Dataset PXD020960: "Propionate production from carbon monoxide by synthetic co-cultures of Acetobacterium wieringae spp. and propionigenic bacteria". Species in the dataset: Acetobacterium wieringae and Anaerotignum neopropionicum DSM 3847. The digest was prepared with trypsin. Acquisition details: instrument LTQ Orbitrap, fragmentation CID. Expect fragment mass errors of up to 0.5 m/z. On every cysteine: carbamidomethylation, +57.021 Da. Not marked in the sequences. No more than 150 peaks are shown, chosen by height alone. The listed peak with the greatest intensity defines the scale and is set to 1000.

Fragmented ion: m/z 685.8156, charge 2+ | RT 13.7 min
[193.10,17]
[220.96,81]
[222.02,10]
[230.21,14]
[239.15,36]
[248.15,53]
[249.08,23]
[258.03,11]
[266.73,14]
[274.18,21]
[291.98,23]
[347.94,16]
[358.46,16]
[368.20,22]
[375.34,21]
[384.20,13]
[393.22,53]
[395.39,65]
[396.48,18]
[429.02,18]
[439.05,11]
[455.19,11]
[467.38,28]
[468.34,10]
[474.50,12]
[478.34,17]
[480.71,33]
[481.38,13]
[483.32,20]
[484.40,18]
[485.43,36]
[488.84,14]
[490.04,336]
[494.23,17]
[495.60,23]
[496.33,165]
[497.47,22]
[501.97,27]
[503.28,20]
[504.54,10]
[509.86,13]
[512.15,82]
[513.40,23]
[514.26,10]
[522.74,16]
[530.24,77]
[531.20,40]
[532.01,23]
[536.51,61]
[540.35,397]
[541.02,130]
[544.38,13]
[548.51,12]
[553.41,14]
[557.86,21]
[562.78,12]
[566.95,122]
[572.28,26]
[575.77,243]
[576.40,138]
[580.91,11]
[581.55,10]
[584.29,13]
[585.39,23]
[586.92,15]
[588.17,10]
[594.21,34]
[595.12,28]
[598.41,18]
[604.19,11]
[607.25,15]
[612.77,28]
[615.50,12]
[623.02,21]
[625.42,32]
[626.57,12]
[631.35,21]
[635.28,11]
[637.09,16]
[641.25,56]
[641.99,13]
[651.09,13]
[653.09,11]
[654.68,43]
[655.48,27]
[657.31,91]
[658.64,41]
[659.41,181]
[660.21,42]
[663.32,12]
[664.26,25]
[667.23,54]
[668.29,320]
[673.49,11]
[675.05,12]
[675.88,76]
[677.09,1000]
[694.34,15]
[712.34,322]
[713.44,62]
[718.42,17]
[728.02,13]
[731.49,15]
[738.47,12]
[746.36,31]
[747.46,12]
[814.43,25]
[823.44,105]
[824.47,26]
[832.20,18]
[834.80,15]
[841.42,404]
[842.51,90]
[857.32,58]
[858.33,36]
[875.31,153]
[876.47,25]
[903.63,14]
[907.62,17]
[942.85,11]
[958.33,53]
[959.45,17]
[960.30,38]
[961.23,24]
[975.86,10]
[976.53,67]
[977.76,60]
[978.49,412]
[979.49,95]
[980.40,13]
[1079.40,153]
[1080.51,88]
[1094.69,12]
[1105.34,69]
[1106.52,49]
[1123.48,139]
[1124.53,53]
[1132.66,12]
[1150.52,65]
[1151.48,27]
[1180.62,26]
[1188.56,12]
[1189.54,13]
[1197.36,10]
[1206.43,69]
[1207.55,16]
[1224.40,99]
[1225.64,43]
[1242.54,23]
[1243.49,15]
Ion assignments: 248.15 y2 +TK, 496.33 y4 +TF, 625.42 y5 +E, 712.34 y6 +S, 841.42 y7 +E, 978.49 y8 +H, 490.04 y8++, 1079.40 y9 +T, 540.35 y9++, 1150.52 y10 +A, 575.77 y10++, 657.31 y11++ +Y, 220.96 b2 +GY, 393.22 b4 +AT, 530.24 b5 +H, 659.41 b6 +E, 746.36 b7 +S, 875.31 b8 +E, 976.53 b9 +T, 1123.48 b10 +F, 1224.40 b11 +T, 823.44 y7-H2O, 566.95 y10-H2O++, 274.18 b3-H2O, 512.15 b5-H2O, 641.25 b6-H2O, 857.32 b8-H2O, 958.33 b9-H2O, 1206.43 b11-H2O, 677.09 parent-H2O++, 497.47 y4 13C, 626.57 y5 13C, 713.44 y6 13C, 747.46 b7 13C, 824.47 y7-H2O 13C, 842.51 y7 13C, 858.33 b8-H2O 13C, 876.47 b8 13C, 959.45 b9-H2O 13C, 979.49 y8 13C, 1080.51 y9 13C, 1124.53 b10 13C, 1151.48 y10 13C, 1207.55 b11-H2O 13C
Ranked matches:
1. GYATHESETFTK (confidence 99%)
Elemental formula: C60H87N15O22
Monoisotopic mass: 1369.6150 Da
Explained intensity: 67%
Bond coverage: 11 of 11
From protein: LemA family protein (ACWI_27790, A0A1F2PG20)
Protein positions: 59-70
Organism: Acetobacterium wieringae
Measured neutral mass: 1369.617 Da